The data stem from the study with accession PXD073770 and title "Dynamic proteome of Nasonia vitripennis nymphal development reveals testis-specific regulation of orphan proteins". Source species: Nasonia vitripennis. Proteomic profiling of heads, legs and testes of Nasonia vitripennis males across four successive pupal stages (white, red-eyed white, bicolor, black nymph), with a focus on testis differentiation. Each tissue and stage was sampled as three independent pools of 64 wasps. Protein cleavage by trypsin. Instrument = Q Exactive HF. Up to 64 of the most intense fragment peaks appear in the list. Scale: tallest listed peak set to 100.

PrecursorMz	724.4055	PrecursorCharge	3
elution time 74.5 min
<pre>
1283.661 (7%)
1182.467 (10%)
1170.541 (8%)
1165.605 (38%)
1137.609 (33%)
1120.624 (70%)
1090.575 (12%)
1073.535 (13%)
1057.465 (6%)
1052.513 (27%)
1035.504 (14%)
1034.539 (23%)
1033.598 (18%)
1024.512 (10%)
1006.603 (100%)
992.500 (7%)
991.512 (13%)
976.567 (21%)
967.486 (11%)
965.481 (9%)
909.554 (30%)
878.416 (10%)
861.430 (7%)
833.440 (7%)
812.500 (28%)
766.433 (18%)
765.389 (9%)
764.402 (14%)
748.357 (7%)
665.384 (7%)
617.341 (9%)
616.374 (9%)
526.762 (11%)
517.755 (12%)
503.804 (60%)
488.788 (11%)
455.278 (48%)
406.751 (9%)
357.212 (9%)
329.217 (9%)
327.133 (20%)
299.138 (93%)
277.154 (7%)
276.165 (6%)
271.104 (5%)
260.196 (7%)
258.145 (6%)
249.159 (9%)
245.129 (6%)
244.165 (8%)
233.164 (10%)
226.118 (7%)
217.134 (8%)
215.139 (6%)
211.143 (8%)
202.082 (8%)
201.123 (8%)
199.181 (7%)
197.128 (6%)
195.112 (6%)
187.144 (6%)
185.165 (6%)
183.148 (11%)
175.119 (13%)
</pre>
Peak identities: 175.119 [y1 +R]; 616.374 [y6]; 812.500 [y8 +PV]; 406.751 [y8 2+]; 909.554 [y9 +P]; 455.278 [y9 2+]; 1006.603 [y10 +P]; 503.804 [y10 2+]; 617.341 [b5]; 764.402 [b6 +F]; 965.481 [b8 +SN]; 1052.513 [b9 +S]; 526.762 [b9 2+]; 1165.605 [b10 +L]; 833.440 [b7-H2O]; 517.755 [b9-H2O 2+]; 1024.512 [a9]; 1137.609 [a10]; 183.148 [internal-LP-CO]; 195.112 [internal-PP]; 197.128 [internal-PV]; 201.123 [internal-SL]; 202.082 [internal-SN]; 211.143 [internal-LP]; 249.159 [internal-YL-CO]; 277.154 [internal-YL]
Peptide matches:
1) SRPYLFSNSLPPPVVATGIR (0.90)
PTMs: none; Monoisotopic mass: 2170.1899 Da; Error: +2.2 ppm; Matched intensity: 50%; Neutral mass: 2170.195 Da; Order not shown by the fragments: S1-L5, S7-N8, P13-V14, V15-I19
Probable second peptide in the scan: YYSGPLTYEILK [z=2] - 260.196 [y2]; 327.133 [b2]; 665.384 [y5]; 766.433 [y6]; 976.567 [y8]; 1120.624 [y10]